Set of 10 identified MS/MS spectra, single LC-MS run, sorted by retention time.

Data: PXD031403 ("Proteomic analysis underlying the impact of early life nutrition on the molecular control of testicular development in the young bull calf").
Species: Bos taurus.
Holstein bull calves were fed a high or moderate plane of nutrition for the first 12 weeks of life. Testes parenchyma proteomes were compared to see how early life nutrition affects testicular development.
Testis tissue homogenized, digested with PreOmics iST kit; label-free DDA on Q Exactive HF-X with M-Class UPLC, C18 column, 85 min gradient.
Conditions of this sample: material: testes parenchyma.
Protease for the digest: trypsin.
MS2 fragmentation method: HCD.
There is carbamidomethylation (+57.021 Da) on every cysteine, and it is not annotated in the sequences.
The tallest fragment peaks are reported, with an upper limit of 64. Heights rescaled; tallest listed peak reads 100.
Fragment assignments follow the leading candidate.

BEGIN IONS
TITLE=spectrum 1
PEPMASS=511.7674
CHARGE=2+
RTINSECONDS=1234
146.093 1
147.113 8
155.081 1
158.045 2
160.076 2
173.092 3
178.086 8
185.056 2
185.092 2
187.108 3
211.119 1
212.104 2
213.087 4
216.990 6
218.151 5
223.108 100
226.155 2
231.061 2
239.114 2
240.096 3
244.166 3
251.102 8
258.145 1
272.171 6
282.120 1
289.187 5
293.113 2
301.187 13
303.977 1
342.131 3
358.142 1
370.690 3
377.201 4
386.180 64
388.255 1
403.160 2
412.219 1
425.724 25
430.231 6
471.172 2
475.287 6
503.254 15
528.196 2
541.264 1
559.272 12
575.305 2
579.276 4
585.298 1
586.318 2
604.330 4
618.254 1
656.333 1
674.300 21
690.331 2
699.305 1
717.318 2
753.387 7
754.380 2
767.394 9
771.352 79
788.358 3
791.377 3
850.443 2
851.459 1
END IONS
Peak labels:
155.081  b2-H2O
173.092  b2
272.171  y2
377.201  y7++
425.724  y8++
503.254  precursor-NH3++
585.298  y5
656.333  y6
753.387  y7
850.443  y8
Possible sequences:
* TAPPASPEPR	90%
Further peaks fit a co-eluting peptide: SYPDEEGPK (2+, m/z 511.23): y1 147.113, y2 244.166, b2 251.102, y3 301.187, y4 430.231, y5 559.272, y6 674.300, y7 771.352

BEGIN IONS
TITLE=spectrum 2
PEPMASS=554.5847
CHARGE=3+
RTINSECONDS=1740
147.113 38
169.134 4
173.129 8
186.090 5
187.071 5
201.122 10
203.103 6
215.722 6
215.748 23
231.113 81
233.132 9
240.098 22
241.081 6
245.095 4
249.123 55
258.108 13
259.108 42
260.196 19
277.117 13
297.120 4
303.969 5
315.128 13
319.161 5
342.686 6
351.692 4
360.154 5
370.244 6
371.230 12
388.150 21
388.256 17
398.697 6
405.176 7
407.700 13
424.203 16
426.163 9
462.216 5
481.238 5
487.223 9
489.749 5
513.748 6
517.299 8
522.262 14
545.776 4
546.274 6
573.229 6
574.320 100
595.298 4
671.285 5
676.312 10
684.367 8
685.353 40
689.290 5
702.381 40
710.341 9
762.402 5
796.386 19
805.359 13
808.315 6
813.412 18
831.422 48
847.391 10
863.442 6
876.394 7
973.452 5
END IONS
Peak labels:
147.113  y1
201.122  y2-NH3
203.103  a2
487.223  y9++
671.285  b6-H2O
676.312  y6
689.290  b6
805.359  y7
876.394  y8
973.452  y9
Possible sequences:
* TETVEEPAEEEEAAK	90%
Further peaks fit a co-eluting peptide: EFEQGEQLK (2+, m/z 554.27): y2 260.196, b2 277.117, y3 388.256, y4 517.299, y5 574.320, y6 702.381, y7 831.422

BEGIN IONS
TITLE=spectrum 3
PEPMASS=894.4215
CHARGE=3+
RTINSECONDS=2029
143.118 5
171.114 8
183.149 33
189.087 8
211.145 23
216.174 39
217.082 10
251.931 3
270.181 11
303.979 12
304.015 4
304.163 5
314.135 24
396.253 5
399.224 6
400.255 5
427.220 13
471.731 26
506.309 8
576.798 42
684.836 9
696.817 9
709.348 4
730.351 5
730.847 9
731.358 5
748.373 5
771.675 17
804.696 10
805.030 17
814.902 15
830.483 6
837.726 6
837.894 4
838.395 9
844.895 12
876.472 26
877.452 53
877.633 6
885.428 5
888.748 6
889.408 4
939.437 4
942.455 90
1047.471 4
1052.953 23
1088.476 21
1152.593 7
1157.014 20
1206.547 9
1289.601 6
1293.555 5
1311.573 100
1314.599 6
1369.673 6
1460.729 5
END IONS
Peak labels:
143.118  a2
171.114  b2
270.181  b3
506.309  b5
804.696  y24+++
805.030  y24+++ iso1
838.395  b17-H2O++
844.895  y17++
888.748  precursor-NH3+++
1047.471  b21++
1052.953  y21++
1088.476  y22++
1157.014  y23++
1206.547  y24++
Possible sequences:
* AVVVHAGEDDMGRGGNQASLENGNAGR	90%

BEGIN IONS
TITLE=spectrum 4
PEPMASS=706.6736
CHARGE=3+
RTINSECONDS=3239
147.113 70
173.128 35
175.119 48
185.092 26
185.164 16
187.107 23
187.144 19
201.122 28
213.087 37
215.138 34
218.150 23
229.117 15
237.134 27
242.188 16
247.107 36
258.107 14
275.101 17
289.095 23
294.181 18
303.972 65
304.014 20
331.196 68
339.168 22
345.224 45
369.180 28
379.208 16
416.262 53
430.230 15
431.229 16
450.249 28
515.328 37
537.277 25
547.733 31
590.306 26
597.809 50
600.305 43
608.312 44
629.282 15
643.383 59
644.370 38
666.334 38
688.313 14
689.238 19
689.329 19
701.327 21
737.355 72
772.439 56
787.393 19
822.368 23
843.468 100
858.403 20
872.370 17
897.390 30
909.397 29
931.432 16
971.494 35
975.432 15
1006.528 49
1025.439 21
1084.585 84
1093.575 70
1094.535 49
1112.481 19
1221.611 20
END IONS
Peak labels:
175.119  y1
201.122  int(EV-CO)
229.117  int(EV)
237.134  b2
258.107  int(QE)
289.095  int(CQ)
345.224  y3
369.180  b8++
379.208  b4
416.262  y4
450.249  b5
515.328  y5
537.277  b6
547.733  b11-H2O++
590.306  b7-H2O
608.312  b7
644.370  y6
737.355  b8
772.439  y7
843.468  y8
897.390  b9
1006.528  y9
1025.439  b10
1093.575  y10
1112.481  b11
1221.611  y11
Possible sequences:
* HVAAASAECQSYAQEVAGLR	99%

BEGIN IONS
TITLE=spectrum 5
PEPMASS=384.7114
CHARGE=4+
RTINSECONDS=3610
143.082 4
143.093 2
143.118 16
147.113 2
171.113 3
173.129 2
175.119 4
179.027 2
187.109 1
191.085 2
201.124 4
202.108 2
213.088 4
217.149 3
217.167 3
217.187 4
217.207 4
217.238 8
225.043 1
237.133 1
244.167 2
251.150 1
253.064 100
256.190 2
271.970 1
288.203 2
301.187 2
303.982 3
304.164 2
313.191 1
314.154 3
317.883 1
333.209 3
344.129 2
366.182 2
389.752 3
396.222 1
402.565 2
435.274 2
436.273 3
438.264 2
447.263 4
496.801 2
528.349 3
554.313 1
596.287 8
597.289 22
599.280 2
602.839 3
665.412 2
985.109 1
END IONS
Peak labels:
147.113  y1
173.129  a2
201.124  b2
244.167  y2
301.187  y3
314.154  b3-H2O
333.209  y6++
389.752  y7++
438.264  y8-H2O++
447.263  y8++
496.801  y9++
528.349  y5
554.313  y10++
602.839  y11++
665.412  y6
Possible sequences:
* ISMPDVDLHVKGPK	99%

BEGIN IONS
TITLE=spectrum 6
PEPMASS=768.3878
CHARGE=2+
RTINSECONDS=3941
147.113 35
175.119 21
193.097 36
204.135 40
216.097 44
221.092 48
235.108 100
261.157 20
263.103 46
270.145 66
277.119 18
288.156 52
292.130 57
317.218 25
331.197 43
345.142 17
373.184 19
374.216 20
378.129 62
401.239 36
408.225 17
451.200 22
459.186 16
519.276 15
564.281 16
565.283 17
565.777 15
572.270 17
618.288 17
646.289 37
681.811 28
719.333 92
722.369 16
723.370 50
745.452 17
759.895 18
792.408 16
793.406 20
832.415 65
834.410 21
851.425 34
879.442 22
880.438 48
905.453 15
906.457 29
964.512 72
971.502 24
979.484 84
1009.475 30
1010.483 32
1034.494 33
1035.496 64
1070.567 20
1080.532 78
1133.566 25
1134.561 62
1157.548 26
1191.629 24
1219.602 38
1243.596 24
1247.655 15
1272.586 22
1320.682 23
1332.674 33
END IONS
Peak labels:
147.113  y1
216.097  b2
331.197  y3
345.142  b3
459.186  b4
519.276  y5
572.270  b5
723.370  y7
834.410  y8-NH3
851.425  y8
964.512  y9
1191.629  y11
1320.682  y12
Possible sequences:
* SQENILQGFSTPSK	99%
Further peaks fit a co-eluting peptide: SSLLVENQVLM(ox)ER (2+, m/z 767.40): y1 175.119, b3 288.156, b4 401.239, y3 451.200, y4 564.281, y7 905.453, y8 1034.494, y9 1133.566

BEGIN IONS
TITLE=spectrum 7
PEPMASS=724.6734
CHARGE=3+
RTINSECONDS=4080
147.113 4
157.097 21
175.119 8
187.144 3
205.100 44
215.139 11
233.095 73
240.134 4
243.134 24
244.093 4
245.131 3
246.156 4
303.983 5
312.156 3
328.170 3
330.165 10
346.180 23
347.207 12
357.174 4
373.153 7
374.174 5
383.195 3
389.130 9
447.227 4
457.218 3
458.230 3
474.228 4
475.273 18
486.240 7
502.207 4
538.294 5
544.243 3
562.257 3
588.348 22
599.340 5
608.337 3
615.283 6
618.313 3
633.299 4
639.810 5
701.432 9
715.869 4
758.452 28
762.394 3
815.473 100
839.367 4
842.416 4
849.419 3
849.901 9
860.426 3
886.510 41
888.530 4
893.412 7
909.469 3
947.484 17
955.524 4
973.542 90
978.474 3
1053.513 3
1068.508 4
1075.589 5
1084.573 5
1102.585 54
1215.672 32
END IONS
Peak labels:
175.119  y1
240.134  b3-H2O
474.228  b5
618.313  y5
849.901  y15++
893.412  y16++
1068.508  y9
Possible sequences:
* GSLESPATDVFGYTEEGEKR	90%
Further peaks fit a co-eluting peptide: TMLESAGGLIQTAR (2+, m/z 724.38): b2 233.095, y2 246.156, b3 346.180, b5 562.257, y5 588.348, y6 701.432, y7 758.452, y8 815.473, y9 886.510, y10 973.542, y11 1102.585, y12 1215.672

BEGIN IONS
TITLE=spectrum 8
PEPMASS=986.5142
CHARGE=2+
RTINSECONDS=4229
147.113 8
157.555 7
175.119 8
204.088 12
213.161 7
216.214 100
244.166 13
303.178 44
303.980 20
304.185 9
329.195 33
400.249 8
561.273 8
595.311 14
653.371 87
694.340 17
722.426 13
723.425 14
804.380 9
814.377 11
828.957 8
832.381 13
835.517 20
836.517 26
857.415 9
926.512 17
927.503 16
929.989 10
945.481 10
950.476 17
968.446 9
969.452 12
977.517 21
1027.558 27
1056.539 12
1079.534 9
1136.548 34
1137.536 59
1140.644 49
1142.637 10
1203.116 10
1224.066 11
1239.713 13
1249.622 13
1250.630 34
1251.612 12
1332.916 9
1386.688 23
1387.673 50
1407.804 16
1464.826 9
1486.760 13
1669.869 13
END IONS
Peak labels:
175.119  y1
329.195  y3
653.371  y6
814.377  b9-H2O
832.381  b9
926.512  y9
945.481  b10
977.517  precursor-H2O++
1027.558  y10
1140.644  y11
1239.713  y12
1407.804  y14
1464.826  y15
Possible sequences:
* FDTGSGPAVLTSSVPVQPGR	90%

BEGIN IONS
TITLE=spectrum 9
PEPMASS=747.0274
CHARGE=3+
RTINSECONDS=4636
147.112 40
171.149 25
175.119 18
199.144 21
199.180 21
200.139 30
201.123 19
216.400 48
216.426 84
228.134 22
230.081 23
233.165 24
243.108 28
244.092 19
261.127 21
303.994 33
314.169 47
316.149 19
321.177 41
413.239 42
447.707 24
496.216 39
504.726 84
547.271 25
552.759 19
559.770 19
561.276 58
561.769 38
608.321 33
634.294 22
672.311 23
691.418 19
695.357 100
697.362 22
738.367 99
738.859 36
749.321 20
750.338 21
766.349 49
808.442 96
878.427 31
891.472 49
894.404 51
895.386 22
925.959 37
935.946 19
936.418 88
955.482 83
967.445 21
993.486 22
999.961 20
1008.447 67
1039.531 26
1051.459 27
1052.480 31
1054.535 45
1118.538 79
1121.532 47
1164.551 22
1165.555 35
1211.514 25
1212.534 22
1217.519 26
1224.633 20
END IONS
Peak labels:
147.112  y1
200.139  int(NL-CO)
201.123  int(LS)
228.134  int(NL)
243.108  b2
244.092  int(QD)
261.127  int(M(ox)L)
321.177  y3
447.707  b8++
496.216  b9-NH3++
504.726  b9++
552.759  b10-NH3++
559.770  y10++
561.276  b10++
608.321  y6
634.294  b11-NH3++
695.357  y7
749.321  b7-NH3
766.349  b7
808.442  y8
891.472  y9-CH4SO
894.404  b8
955.482  y9
1008.447  b9
1054.535  y10-CH4SO
1118.538  y10
1121.532  b10
Possible sequences:
* NQDHSALQNLYM(ox)LSSTVSSK	99%

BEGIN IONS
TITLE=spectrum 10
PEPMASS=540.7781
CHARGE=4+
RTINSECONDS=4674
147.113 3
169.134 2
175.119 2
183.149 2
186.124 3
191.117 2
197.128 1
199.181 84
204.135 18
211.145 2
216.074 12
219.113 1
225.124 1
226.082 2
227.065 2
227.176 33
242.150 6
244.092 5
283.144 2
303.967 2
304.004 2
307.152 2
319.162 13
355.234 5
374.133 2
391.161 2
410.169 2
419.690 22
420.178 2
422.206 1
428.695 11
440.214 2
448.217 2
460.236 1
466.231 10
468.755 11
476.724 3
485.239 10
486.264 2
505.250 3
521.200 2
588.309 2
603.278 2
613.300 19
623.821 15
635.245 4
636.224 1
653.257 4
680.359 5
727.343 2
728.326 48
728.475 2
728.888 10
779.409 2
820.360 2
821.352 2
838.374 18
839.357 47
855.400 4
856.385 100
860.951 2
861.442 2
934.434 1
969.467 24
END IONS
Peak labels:
175.119  y1
226.082  b2-H2O
227.065  b2-NH3
244.092  b2
422.206  b4-H2O
440.214  b4
460.236  y7-NH3++
468.755  y7++
486.264  y11+++
603.278  b5
623.821  y9++
680.359  y10++
728.888  y11++
779.409  y12++
860.951  y13++
Possible sequences:
* ENPVYTPLYFPEELHRR	90%